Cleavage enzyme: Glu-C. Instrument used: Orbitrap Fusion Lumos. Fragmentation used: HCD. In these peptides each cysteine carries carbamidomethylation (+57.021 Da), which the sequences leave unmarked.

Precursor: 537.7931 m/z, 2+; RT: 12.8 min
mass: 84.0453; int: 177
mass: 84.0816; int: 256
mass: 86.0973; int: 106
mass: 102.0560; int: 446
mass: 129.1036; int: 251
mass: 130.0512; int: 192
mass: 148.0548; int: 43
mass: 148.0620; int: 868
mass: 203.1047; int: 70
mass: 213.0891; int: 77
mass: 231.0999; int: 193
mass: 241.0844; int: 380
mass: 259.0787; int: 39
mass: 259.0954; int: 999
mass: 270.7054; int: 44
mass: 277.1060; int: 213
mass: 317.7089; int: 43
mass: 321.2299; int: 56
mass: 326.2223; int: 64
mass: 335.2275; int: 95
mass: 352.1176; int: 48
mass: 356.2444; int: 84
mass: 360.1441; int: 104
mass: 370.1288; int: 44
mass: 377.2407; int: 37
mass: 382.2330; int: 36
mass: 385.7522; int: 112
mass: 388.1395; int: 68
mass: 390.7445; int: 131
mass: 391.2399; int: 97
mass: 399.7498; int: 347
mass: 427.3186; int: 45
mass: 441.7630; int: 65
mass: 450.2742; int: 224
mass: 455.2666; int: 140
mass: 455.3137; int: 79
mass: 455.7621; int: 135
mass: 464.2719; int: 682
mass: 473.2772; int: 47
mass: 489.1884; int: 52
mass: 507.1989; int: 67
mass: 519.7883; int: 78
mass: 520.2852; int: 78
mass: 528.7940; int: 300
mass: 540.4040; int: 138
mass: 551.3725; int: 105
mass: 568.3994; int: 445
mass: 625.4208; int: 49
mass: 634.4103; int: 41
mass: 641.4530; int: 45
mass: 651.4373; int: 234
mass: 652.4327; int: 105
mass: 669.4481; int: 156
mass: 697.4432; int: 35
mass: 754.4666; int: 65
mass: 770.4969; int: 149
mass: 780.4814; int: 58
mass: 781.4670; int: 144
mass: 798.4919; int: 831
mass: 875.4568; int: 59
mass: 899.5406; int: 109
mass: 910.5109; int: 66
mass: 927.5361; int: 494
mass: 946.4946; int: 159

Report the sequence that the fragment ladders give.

Charge 2+ and m/z 537.7931 put the neutral mass of the precursor at 1073.572 Da.

y ladder, starting at 19.018 for water plus a proton, read from the C-terminus:
y1 148.0620: +129.0442 = E
y2 277.1060: +129.0440 = E
y4 507.1989: +230.0929 = tentatively E + T, or M + V, order unknown
y ion 875.4568: +368.2579 = a gap (residues unknown)
y ion 946.4946: +71.0378 = A
Subtract the last y ion from the whole peptide (MH+): 128.08 = K

The b ladder begins at 1.007 (a proton) and is read from the N-terminus:
b ion 356.2444: +355.2371 = a gap (residues unknown)
b ion 455.3137: +99.0693 = V
b ion 568.3994: +113.0857 = L/I
b ion 669.4481: +101.0487 = T
b ion 798.4919: +129.0438 = E
b ion 927.5361: +129.0442 = E
Delta (MH+ - H2O - last b): 129.03 = E

From b 356.2444, y 875.4568 and the neutral mass: 156.12 = R

The assignment is KARVITEEE, and calculation gives its mass as 1073.572 Da. The mass differences alone cannot distinguish L from I.

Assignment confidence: 99%
Interpreted peaks: y2-H2O 259.0954 | y1 148.0620 | b7 798.4919 | b8++ 464.2719 | b8 927.5361 | imm(E) 102.0560 | b5 568.3994 | b7++ 399.7498 | prec-H2O++ 528.7940 | imm(K-NH3) 84.0816 | b6-H2O 651.4373 | y2 277.1060 | int(TE) 231.0999 | y1-H2O 130.0512 | imm(E-H2O) 84.0453 | y8 946.4946 | b6 669.4481 | a7 770.4969 | b7-NH3 781.4670 | b8-H2O++ 455.2666 | a5 540.4040 | b8-NH3++ 455.7621 | b7-H2O++ 390.7445 | a8 899.5406 | imm(L/I) 86.0973 | b5-NH3 551.3725 | int(TEE) 360.1441 | b7-NH3++ 391.2399 | b6++ 335.2275 | b3 356.2444 | b4 455.3137 | int(TE-H2O) 213.0891 | int(TE-CO) 203.1047 | y3-H2O 388.1395 | y4 507.1989 | b8-NH3 910.5109 | b6-H2O++ 326.2223 | y7 875.4568 | b7-H2O 780.4814 | y4-H2O 489.1884 | a6 641.4530 | a4 427.3186